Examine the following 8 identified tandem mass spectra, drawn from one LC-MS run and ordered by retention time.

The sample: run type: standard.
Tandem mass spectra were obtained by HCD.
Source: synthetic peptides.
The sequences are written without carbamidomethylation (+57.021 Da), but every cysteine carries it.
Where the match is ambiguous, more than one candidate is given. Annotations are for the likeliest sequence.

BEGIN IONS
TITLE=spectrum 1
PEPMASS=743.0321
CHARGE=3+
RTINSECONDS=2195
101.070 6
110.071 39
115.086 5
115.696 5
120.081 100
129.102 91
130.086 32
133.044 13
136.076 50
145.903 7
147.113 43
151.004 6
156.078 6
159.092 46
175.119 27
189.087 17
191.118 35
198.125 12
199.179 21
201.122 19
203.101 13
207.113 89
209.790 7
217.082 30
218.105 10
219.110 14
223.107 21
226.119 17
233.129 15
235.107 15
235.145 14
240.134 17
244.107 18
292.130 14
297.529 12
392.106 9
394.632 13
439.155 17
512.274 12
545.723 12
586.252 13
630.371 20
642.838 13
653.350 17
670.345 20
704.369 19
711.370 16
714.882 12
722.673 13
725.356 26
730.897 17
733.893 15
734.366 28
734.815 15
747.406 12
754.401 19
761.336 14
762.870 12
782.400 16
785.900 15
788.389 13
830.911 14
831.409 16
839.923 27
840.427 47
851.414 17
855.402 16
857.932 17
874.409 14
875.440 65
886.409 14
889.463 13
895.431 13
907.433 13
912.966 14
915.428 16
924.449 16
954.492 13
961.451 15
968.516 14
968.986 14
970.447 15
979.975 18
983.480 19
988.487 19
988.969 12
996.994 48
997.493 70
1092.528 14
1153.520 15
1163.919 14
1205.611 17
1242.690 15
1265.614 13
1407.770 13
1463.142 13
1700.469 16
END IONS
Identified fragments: imm Q (101.070) | imm H (110.071) | imm F (120.081) | y1-H2O (129.102) | y1-NH3 (130.086) | imm C(cam) (133.044) | y1 (147.113) | imm W (159.092) | a2 (207.113) | b2 (235.107) | b3 (292.130) | y6 (670.345) | y14-NH3^2 (831.409) | y14^2 (839.923) | y14^2+i (840.427) | y15^2 (875.440) | b15-H2O^2 (895.431) | y17-NH3^2 (988.487) | y17^2 (996.994) | y17^2+i (997.493) | y10 (1205.611)
First choice: SFGWASCLLNHQRIHSGEK
Confidence in the match: probable

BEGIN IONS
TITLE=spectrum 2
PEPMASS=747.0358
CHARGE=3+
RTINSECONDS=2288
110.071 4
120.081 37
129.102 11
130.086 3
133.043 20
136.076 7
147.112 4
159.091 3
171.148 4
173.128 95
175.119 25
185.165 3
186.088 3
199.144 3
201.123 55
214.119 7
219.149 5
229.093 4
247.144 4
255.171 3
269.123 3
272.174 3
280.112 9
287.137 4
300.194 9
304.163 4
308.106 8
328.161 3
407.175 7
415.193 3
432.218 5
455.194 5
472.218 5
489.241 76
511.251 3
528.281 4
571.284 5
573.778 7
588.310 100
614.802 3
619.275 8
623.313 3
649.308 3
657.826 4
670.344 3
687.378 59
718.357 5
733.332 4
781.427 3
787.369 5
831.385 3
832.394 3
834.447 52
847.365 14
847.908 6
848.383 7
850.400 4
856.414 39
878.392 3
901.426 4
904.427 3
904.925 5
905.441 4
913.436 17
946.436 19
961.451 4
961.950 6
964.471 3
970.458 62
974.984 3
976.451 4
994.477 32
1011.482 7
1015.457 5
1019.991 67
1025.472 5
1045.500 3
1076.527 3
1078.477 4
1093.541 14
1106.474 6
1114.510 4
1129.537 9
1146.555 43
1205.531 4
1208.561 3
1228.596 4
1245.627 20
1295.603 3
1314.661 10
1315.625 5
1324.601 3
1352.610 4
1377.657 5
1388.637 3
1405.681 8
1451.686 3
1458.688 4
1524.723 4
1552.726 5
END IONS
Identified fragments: imm F (120.081) | imm C(cam) (133.043) | imm Y (136.076) | internal VV-CO (171.148) | a2 (173.128) | y1 (175.119) | internal GQ (186.088) | internal VV (199.144) | b2 (201.123) | internal VN (214.119) | internal FV-CO (219.149) | internal NN (229.093) | internal FV (247.144) | internal CF-CO (280.112) | y2-NH3 (287.137) | b3 (300.194) | y2 (304.163) | internal CF (308.106) | internal VNN (328.161) | internal VCF (407.175) | y3-NH3 (415.193) | y3 (432.218) | y4-NH3 (472.218) | y4 (489.241) | b5-NH3 (511.251) | b5 (528.281) | y5-NH3 (571.284) | b10^2 (573.778) | y5 (588.310) | b11-NH3^2 (614.802) | b11^2 (623.313) | y6-NH3 (670.344) | y6 (687.378) | internal PRYSDV (718.357) | b7 (781.427) | y7 (834.447) | y14-NH3^2 (847.908) | y14^2 (856.414) | b16^2 (904.427) | y15-NH3^2 (904.925) | y15^2 (913.436) | y16-H2O^2 (961.451) | y16-NH3^2 (961.950) | y16^2 (970.458) | y8-H2O (976.451) | y8 (994.477) | y17-NH3^2 (1011.482) | y17^2 (1019.991) | y18^2 (1076.527) | y9 (1093.541) | b10-NH3 (1129.537) | b10 (1146.555) | y10 (1208.561) | b11-NH3 (1228.596) | b11 (1245.627) | y11 (1295.603) | a12 (1377.657) | b12-NH3 (1388.637) | b12 (1405.681) | y12 (1458.688) | a13 (1524.723) | b13 (1552.726)
First choice: SLVNNPRYSDVCFVVGQER
Confidence in the match: secure

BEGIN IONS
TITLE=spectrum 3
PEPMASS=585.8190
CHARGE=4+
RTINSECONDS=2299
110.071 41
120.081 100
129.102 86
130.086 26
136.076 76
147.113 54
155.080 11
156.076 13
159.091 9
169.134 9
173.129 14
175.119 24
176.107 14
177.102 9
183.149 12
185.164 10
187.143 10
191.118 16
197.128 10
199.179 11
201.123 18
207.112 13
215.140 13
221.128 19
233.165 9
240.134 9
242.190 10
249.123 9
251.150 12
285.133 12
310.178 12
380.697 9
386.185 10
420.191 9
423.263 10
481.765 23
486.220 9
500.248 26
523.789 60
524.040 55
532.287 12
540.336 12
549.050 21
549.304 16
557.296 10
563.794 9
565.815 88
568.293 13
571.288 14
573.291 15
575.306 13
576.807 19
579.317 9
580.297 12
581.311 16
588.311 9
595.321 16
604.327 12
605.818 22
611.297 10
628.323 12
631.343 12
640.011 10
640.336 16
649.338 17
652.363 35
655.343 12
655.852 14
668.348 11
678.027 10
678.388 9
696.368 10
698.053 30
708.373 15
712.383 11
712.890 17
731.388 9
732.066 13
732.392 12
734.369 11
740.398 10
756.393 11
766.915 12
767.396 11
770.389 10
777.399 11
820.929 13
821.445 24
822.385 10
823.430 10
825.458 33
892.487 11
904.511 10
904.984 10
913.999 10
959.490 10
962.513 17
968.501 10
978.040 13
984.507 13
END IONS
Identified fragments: imm H (110.071) | imm F (120.081) | y1-H2O (129.102) | y1-NH3 (130.086) | imm Y (136.076) | y1 (147.113) | a2 (221.128) | b2 (249.123) | y2 (310.178) | b3 (386.185) | y3 (423.263) | y17^4 (523.789) | y17^4+i (524.040) | y18^4 (549.050) | y18^4+i (549.304) | y9-NH3^2 (557.296) | y9^2 (565.815) | parent-H2O^4 (581.311) | b10^2 (605.818) | b5-H2O (628.323) | y5-H2O (631.343) | b16^3 (640.011) | y16^3 (652.363) | y17^3 (698.053) | y12-H2O^2 (712.383) | y12-H2O^2+i (712.890) | y6-NH3 (731.388) | b18^3 (732.066) | y7 (904.511) | b16^2 (959.490) | y16^2 (978.040)
First choice: FTHFLPRPVDPERVPELYK
Confidence in the match: probable

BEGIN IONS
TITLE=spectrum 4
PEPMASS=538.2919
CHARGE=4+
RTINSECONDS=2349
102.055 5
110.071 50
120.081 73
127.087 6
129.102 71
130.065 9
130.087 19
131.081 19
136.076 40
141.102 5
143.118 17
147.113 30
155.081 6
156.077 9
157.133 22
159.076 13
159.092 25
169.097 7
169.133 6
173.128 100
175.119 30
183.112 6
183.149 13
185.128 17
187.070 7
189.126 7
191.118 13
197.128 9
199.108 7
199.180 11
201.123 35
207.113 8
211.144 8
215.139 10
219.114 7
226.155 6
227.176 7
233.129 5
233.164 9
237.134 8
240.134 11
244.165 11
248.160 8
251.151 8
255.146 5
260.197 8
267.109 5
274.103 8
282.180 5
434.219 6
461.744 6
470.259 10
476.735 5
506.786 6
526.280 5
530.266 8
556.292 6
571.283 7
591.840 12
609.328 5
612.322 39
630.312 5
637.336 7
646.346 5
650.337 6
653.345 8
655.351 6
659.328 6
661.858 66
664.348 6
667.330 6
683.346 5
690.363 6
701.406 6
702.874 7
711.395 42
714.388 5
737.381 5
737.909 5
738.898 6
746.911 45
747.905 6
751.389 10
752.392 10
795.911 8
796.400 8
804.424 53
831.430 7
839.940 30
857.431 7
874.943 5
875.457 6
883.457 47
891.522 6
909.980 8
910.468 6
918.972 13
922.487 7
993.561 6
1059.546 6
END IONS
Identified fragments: imm E (102.055) | imm H (110.071) | imm F (120.081) | internal AS-CO (131.081) | internal LA-CO (157.133) | internal AS (159.076) | a2 (173.128) | y1 (175.119) | b2-H2O (183.112) | internal LA (185.128) | internal AD (187.070) | internal LL-CO (199.180) | b2 (201.123) | internal LL (227.176) | internal SAD (274.103) | y7-NH3^2 (461.744) | y7^2 (470.259) | y9^2 (612.322) | y5 (646.346) | y10-NH3^2 (653.345) | y10^2 (661.858) | y11-NH3^2 (702.874) | y11^2 (711.395) | y12-H2O^2 (737.909) | y12^2 (746.911) | y13-NH3^2 (795.911) | y13^2 (804.424) | y14-NH3^2 (831.430) | y14^2 (839.940) | y15-NH3^2 (874.943) | y15^2 (883.457) | y16-NH3^2 (910.468) | y16^2 (918.972) | y7-NH3 (922.487) | y8-NH3 (1059.546)
First choice: SLLASADAVVFHHRELQTR
Confidence in the match: secure

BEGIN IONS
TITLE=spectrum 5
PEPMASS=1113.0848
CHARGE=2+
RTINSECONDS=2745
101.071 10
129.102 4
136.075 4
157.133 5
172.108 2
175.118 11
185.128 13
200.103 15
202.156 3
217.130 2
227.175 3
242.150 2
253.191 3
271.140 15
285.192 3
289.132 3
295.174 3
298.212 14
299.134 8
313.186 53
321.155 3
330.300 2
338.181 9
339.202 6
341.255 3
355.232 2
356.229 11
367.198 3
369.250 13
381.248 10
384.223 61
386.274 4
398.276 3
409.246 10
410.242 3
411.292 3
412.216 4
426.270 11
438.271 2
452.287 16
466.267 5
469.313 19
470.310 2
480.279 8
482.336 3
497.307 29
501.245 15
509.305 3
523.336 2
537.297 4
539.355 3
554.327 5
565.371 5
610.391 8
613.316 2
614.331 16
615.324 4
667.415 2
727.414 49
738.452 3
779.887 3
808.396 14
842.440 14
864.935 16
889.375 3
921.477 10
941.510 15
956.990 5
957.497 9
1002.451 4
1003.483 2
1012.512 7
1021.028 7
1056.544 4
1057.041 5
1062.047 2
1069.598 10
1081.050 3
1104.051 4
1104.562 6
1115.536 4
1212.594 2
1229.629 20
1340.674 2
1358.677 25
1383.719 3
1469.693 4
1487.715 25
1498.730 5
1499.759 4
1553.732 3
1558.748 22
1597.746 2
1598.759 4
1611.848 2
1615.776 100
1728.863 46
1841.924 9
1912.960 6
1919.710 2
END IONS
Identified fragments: imm Q (101.071) | imm Y (136.075) | a2 (157.133) | internal AQ-CO (172.108) | y1 (175.118) | b2 (185.128) | internal AQ (200.103) | internal LL (227.175) | internal LGA (242.150) | internal AQA (271.140) | a3 (285.192) | internal CK (289.132) | b3-H2O (295.174) | internal ALL (298.212) | b3 (313.186) | y2-NH3 (321.155) | y2 (338.181) | internal ALLG (355.232) | a4 (356.229) | b4-NH3 (367.198) | b4 (384.223) | internal QALL (426.270) | a5 (469.313) | b5-NH3 (480.279) | b5 (497.307) | y3 (501.245) | b6 (610.391) | y4 (614.331) | y9^2 (615.324) | b7 (667.415) | y5 (727.414) | b8 (738.452) | y12^2 (779.887) | y13^2 (808.396) | y6 (842.440) | y14^2 (864.935) | y15^2 (921.477) | y7 (941.510) | y16^2 (956.990) | y16^2+i (957.497) | y17-NH3^2 (1012.512) | y17^2 (1021.028) | y18^2 (1056.544) | y18^2+i (1057.041) | y8 (1069.598) | parent-NH3^2 (1104.562) | y9-NH3 (1212.594) | y9 (1229.629) | y10-H2O (1340.674) | y10 (1358.677) | b13 (1383.719) | y11-H2O (1469.693) | y11 (1487.715) | y12 (1558.748) | y13-H2O (1597.746) | y13-NH3 (1598.759) | b15 (1611.848) | y13 (1615.776) | y14 (1728.863) | y15 (1841.924) | y16 (1912.960)
First choice: LAQALLGAEECKVDILYYR
Confidence in the match: secure

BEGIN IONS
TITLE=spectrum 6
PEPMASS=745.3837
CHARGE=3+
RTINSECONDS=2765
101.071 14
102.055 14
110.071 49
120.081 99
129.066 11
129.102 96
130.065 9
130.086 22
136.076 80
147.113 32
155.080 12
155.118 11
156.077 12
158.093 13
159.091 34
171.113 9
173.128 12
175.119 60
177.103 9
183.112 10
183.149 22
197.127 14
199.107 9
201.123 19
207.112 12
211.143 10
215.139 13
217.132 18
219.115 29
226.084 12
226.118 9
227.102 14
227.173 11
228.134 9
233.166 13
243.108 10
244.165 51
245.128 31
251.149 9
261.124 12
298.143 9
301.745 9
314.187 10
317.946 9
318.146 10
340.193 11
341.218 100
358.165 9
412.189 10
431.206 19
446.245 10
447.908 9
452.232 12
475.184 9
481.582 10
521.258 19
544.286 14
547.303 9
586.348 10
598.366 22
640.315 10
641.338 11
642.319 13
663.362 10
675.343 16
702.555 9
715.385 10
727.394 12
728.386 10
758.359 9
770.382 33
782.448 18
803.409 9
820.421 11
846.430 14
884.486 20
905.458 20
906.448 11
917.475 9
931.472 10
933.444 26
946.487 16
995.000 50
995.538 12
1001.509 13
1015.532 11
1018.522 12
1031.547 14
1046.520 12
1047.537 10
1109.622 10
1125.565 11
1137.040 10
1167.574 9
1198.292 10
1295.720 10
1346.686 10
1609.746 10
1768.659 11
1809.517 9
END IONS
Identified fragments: imm Q (101.071) | imm F (120.081) | y1-H2O (129.102) | y1-NH3 (130.086) | imm Y (136.076) | y1 (147.113) | imm W (159.091) | y3^2 (171.113) | y2 (244.165) | internal GPY (318.146) | y3 (341.218) | internal PFW (431.206) | b4 (446.245) | b6 (675.343) | b7 (803.409) | y7 (884.486) | b8 (931.472)
First choice: KGPYTQQQNGTFPFWLPPK
Confidence in the match: probable

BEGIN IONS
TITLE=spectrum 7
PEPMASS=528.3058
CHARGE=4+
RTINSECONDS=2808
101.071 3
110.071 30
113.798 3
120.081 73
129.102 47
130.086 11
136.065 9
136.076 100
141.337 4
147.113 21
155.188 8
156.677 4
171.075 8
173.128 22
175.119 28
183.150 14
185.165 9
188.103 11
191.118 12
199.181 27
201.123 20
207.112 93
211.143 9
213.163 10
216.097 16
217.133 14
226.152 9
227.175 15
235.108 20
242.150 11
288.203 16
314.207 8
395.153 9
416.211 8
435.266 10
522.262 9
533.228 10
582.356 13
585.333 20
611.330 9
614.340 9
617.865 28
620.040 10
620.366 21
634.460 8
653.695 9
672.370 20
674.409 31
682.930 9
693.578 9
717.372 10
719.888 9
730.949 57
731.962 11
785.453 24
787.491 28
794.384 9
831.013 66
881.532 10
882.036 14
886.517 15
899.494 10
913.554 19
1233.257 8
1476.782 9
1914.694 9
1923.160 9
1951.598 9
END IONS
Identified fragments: imm H (110.071) | imm Y (136.076) | internal SI-CO (173.128) | y1 (175.119) | internal NT-CO (188.103) | internal IL-CO (199.181) | internal SI (201.123) | a2 (207.112) | internal NT (216.097) | internal IL (227.175) | b2 (235.108) | y2 (288.203) | internal SIL (314.207) | internal NTSI (416.211) | y10^2 (582.356) | y5 (585.333) | y11^2 (617.865) | y6 (672.370) | y12^2 (674.409) | y13^2 (730.949) | y7 (785.453) | y14^2 (787.491) | y15^2 (831.013) | y16^2 (881.532) | y16^2+i (882.036) | y8 (913.554)
First choice: AYNTSILLAHLKLSPAELR
Confidence in the match: secure

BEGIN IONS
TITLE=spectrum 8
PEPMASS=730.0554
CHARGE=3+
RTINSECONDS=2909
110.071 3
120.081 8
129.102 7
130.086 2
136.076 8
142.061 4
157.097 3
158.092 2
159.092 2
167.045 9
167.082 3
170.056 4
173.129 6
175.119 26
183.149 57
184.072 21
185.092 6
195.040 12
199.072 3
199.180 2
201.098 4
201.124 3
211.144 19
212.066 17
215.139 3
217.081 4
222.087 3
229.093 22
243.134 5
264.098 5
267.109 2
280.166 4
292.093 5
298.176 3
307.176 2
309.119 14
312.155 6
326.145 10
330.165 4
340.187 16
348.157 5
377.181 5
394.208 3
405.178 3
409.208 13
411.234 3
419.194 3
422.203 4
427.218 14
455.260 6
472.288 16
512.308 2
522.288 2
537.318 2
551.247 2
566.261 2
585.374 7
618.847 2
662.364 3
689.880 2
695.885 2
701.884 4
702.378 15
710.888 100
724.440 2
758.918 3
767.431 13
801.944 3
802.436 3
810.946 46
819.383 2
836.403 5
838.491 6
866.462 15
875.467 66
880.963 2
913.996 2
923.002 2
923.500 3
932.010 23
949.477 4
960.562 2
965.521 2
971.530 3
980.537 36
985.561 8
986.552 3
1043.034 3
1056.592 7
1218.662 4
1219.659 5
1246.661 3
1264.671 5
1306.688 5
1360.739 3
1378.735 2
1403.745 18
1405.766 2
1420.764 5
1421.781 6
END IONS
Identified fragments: imm F (120.081) | imm Y (136.076) | internal PS-CO (157.097) | y1-NH3 (158.092) | internal PS-H2O (167.082) | internal SI-CO (173.129) | y1 (175.119) | internal PI-CO (183.149) | internal PS (185.092) | internal ES-H2O (199.072) | a2 (201.098) | internal SI (201.124) | internal PI (211.144) | b2-NH3 (212.066) | internal IE-CO (215.139) | internal ES (217.081) | b2 (229.093) | internal IE (243.134) | internal SIP-H2O (280.166) | internal SIP (298.176) | b3-NH3 (309.119) | internal IES-H2O (312.155) | b3 (326.145) | internal IES (330.165) | internal PIE (340.187) | internal PSY (348.157) | internal PSYA (419.194) | b4-NH3 (422.203) | internal PIES (427.218) | y4-NH3 (455.260) | y4 (472.288) | y9^2 (537.318) | b5-NH3 (551.247) | internal PSYAF (566.261) | y5 (585.374) | y10^2 (618.847) | y11^2 (662.364) | y12-H2O^2 (701.884) | y12-NH3^2 (702.378) | y12^2 (710.888) | y6-NH3 (724.440) | y13-NH3^2 (758.918) | y13^2 (767.431) | y14-H2O^2 (801.944) | y14-NH3^2 (802.436) | y14^2 (810.946) | y7-NH3 (838.491) | y15-H2O^2 (866.462) | y15^2 (875.467) | y16-H2O^2 (923.002) | y16-NH3^2 (923.500) | y16^2 (932.010) | y17-H2O^2 (971.530) | y17^2 (980.537) | y8-NH3 (985.561) | y9-NH3 (1056.592) | y10-NH3 (1219.659) | y11-NH3 (1306.688) | y12-NH3 (1403.745) | y12 (1420.764)
First choice: NNPIESIPSYAFNRIPSLR
Confidence in the match: secure